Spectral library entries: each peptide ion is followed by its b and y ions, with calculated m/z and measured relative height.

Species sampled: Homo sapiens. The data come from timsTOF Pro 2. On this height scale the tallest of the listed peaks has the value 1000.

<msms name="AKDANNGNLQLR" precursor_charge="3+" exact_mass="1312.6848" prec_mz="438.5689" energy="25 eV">
<mz>928.496 814.453 785.354 700.410 671.311 643.389 621.831 614.289 529.346 500.246 416.262 386.203 315.166 288.203 265.176</mz>
<height>170 76 199 234 191 164 208 30 1000 135 385 183 162 313 216</height>
<assignment>"y8" "y7" "b8" "y6" "b7" "y5" "y11++" "b6" "y4" "b5" "y3" "b4" "b3" "y2" "y4++"</assignment>
</msms>

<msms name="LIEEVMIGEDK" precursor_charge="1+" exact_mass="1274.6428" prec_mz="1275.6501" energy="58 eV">
<mz>1129.545 1014.518 920.439 885.475 828.454 791.397 715.370 692.328 584.329 561.288 485.261 448.204 391.182</mz>
<height>322 644 278 209 522 443 574 557 557 400 1000 931 270</height>
<assignment>"b10" "b9" "y8" "b8" "b7" "y7" "b6" "y6" "b5" "y5" "b4" "y4" "y3"</assignment>
</msms>

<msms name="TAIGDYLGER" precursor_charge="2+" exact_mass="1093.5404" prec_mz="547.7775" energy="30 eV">
<mz>993.500 922.463 809.379 752.357 637.330 621.288 474.267 361.183 286.176</mz>
<height>142 383 1000 315 62 407 284 352 432</height>
<assignment>"y9" "y8" "y7" "y6" "y5" "b6" "y4" "y3" "b3"</assignment>
</msms>

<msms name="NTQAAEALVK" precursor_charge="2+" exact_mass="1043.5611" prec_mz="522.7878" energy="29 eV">
<mz>930.525 829.478 701.419 686.310 630.382 615.273 559.345 486.231 430.302 415.194 359.265 344.156 246.181</mz>
<height>178 733 1000 20 573 192 269 53 403 164 204 186 182</height>
<assignment>"y9" "y8" "y7" "b7" "y6" "b6" "y5" "b5" "y4" "b4" "y3" "b3" "y2"</assignment>
</msms>

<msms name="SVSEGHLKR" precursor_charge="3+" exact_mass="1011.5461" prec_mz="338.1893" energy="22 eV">
<mz>826.453 739.421 610.378 553.357 463.264 416.298 413.730 370.214 305.693 303.214 277.182</mz>
<height>253 253 463 605 340 667 691 1000 574 475 444</height>
<assignment>"y7" "y6" "y5" "y4" "y8++" "y3" "y7++" "y6++" "y5++" "y2" "y4++"</assignment>
</msms>

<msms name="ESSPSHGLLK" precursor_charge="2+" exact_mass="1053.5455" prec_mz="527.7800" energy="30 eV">
<mz>925.510 908.447 838.478 795.363 751.446 654.393 625.258 567.361 430.302 260.197</mz>
<height>425 416 89 354 929 513 1000 212 513 513</height>
<assignment>"y9" "b9" "y8" "b8" "y7" "y6" "b6" "y5" "y4" "y2"</assignment>
</msms>

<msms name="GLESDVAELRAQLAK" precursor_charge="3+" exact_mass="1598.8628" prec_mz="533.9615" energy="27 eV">
<mz>1213.690 999.595 928.557 799.515 715.386 691.867 686.431 650.865 607.349 549.835 502.214 500.301 464.782 459.293 400.261 300.155</mz>
<height>135 123 96 69 1000 138 64 904 214 339 88 150 162 125 125 113</height>
<assignment>"y11" "y9" "y8" "y7" "y13++" "b13++" "y6" "y12++" "y11++" "y10++" "b5" "y9++" "y8++" "y4" "y7++" "b3"</assignment>
</msms>

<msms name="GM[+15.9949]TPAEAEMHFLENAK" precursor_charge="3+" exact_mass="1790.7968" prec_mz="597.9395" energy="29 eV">
<mz>1318.610 1189.567 1118.530 989.487 858.447 803.324 794.377 743.853 721.388 695.327 674.281 659.808 595.287 574.320 495.247 461.235 332.193 306.112</mz>
<height>121 36 148 46 193 210 784 1000 92 325 351 75 203 220 167 272 174 197</height>
<assignment>"y11" "y10" "y9" "y8" "y7" "b8" "y14++" "y13++" "y6" "y12++" "b7" "y11++" "y10++" "y5" "y8++" "y4" "y3" "b3"</assignment>
</msms>

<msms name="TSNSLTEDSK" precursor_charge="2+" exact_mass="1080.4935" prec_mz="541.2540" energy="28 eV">
<mz>980.453 893.421 848.363 779.378 692.346 579.262 478.214 234.145</mz>
<height>530 299 378 659 659 1000 165 500</height>
<assignment>"y9" "y8" "b8" "y7" "y6" "y5" "y4" "y2"</assignment>
</msms>

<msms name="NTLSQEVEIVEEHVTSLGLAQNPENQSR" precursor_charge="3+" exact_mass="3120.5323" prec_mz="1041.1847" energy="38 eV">
<mz>1453.728 1289.641 1175.585 844.391 544.273 317.151 216.098</mz>
<height>293 610 561 817 390 1000 671</height>
<assignment>"y26++" "y23++" "y21++" "y7" "b5" "y5++" "b2"</assignment>
</msms>

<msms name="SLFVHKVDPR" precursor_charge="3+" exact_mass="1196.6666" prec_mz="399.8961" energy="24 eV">
<mz>850.489 751.421 614.362 584.319 499.283 486.267 376.214 348.192 272.172 201.123</mz>
<height>98 132 194 146 124 157 250 163 1000 329</height>
<assignment>"y7" "y6" "y5" "b5" "y8++" "y4" "y6++" "b3" "y2" "b2"</assignment>
</msms>